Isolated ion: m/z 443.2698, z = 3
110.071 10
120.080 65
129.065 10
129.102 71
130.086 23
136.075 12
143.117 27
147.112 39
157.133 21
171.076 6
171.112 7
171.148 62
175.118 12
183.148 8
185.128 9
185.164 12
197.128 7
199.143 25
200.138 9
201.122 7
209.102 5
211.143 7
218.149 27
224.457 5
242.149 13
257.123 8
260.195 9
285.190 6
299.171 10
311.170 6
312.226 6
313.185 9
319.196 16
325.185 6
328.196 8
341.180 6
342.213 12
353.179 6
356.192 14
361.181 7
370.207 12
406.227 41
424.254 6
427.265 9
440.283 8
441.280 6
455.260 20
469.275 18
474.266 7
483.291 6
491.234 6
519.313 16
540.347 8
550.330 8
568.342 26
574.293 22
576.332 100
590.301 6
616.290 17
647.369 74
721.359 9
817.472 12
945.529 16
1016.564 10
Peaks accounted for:
y1+ +K	147.11
y2+ +A	218.15
y3+ +T	319.20
y4+ +S	406.23
y5+ +L	519.31
y6+ +G	576.33
y7+ +A	647.37
y9+ +GL	817.47
y11+ +GA	945.53
y12+ +A	1016.56
b2+ +VV	199.14
b3+ +I	312.23
b5+ +AG	440.28
b7+ +AG	568.34
y1-H2O+	129.10
y1-NH3+	130.09
y2-H2O+	200.14
y2-NH3+	201.12
b7-H2O+	550.33
a2+	171.15
a7+	540.35
internal-AG	129.07
internal-GL-CO	143.12
internal-IA-CO	157.13
internal-GL	171.11
internal-IA	185.13
internal-IAG	242.15
internal-AGAG	257.12
internal-GAGL	299.17
internal-IAGA	313.19
Suggested sequence: VVIAGAGLAGLSTAK (0.99)
Theoretical neutral mass: 1326.7871 Da | Bonds covered: 13 of 14 | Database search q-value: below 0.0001

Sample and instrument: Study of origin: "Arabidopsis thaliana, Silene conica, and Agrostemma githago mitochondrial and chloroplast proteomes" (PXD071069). The digestion used trypsin. Peptides were fragmented with HCD and the spectra were recorded on Q Exactive HF.